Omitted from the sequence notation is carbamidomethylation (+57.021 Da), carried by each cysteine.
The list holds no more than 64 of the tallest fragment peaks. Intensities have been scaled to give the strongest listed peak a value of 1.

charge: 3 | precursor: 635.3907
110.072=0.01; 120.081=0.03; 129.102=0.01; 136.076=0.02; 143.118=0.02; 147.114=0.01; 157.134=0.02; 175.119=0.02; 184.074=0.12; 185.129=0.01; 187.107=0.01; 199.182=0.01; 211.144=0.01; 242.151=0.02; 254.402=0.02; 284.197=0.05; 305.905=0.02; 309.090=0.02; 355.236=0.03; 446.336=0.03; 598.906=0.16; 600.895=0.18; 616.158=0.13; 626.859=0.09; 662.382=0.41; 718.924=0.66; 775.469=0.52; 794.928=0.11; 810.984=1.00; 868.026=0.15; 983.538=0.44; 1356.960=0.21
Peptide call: GLLALLALRPCLLEPVR (fairly confident, 90%)
Modified residues: only the fixed ones; Chemical formula: C87H154N24O21S; Precursor mass error: +3.2 ppm; Share of listed intensity explained: 72%; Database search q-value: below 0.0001; Neutral mass: 1903.150 Da; Residues the ladder does not order: G1-L3, L8-R9, P10-V16
Ion assignments: y(14)(2+) 810.984 | y(12)(2+) 718.924 | y(13)(2+) 775.469 | y(8) 983.538 | y(11)(2+) 662.382 | y(10)(2+) 626.859 | b(3) 284.197 | b(4) 355.236 | y(1) 175.119 | a(2) 143.118 | internal LA-28 157.134 | internal LA 185.129

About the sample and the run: Organisms in this study: Homo sapiens and Toxoplasma gondii RH. Proteins were subjected to digestion with trypsin. Analysis was carried out on Q Exactive HF.